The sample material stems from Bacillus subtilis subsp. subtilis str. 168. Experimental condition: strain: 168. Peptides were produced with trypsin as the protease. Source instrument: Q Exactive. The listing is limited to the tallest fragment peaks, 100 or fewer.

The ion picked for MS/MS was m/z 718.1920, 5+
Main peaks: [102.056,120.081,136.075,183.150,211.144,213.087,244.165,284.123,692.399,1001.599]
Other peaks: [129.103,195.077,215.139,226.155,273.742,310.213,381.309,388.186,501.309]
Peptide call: ELDIKETYVFELDLHALLAAETAPLVYTAIPK (tentative, 60%)
Precursor neutral mass: 3585.924 Da
Annotated peaks: {"244.165": "y2+", "692.399": "y6+", "1001.599": "y9+", "501.309": "y9++", "129.103": "y1-H2O+", "226.155": "y2-H2O+", "102.056": "a1+", "215.139": "a2+", "183.150": "int(PL-CO)", "211.144": "int(PL)", "310.213": "int(PLV)", "120.081": "F immonium", "136.075": "Y immonium"}